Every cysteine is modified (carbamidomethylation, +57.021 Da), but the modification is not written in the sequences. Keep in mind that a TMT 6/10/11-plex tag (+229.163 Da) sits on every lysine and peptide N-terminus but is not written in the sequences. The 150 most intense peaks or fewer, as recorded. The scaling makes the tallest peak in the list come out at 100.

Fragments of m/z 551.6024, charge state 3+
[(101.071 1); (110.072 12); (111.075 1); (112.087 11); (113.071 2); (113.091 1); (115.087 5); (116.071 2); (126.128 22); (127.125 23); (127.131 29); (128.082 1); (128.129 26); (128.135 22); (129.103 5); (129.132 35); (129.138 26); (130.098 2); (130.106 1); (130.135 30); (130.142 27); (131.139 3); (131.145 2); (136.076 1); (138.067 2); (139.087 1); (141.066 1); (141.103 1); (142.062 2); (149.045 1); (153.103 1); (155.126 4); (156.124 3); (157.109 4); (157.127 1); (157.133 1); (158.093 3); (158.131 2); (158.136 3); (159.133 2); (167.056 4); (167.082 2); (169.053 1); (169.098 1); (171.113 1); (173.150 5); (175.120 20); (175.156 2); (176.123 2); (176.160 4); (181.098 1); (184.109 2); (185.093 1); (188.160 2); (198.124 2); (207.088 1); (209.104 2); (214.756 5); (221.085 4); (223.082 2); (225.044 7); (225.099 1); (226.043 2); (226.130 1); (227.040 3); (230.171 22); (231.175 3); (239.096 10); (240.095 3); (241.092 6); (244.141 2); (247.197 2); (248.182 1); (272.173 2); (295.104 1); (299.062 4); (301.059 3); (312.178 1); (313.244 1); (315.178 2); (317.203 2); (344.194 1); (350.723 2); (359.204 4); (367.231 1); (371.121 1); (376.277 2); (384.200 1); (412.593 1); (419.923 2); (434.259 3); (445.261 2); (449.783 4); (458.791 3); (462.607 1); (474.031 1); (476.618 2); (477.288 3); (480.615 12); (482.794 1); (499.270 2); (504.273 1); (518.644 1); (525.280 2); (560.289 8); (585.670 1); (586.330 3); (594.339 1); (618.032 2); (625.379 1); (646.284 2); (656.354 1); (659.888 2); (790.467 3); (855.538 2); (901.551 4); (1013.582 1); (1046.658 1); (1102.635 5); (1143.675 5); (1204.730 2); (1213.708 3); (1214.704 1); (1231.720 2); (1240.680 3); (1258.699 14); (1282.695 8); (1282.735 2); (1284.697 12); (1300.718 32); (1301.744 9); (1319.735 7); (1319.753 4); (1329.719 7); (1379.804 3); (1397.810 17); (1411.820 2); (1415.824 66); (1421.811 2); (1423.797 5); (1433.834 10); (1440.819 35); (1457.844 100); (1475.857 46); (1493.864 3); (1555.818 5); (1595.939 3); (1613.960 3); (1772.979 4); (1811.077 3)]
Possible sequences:
#1 SQDRKS[Phospho]AS[Phospho]R (confidence 0.90)
Mass error: +0.2 ppm
Explained intensity: 34%
From protein: Scaffold attachment factor B1 (SAFB, Q15424)
Protein positions: 589-597
Measured neutral mass: 1651.785 Da
Stretches of unproven order: R4-S8
Labelled peaks: 101.07 Imm-Q, 112.09 Imm-R-NH3, 113.09 Imm-R-NH3 13C, 126.13 tag reporter, 127.13 tag reporter, 127.13 tag reporter, 128.13 tag reporter, 128.14 tag reporter, 129.13 tag reporter, 129.14 tag reporter, 130.14 tag reporter, 130.14 tag reporter, 131.14 tag reporter, 131.15 tag reporter, 157.11 y_1-H2O, 158.09 y_1-NH3, 175.12 y_1, 176.12 y_1 13C, 230.17 tag ion, 231.18 tag ion 13C, 244.14 y_2-H3PO4, 315.18 y_3-H3PO4, 317.20 b_1, 445.26 b_2, 560.29 b_3, 1213.71 b_7-H3PO4, 1214.70 b_7-H3PO4 13C

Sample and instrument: The biological source of the sample is Homo sapiens. The peptides result from digestion with trypsin. The instrument in this experiment was Q Exactive HF-X. The software merged each recognised isotope cluster into one peak at charge 1.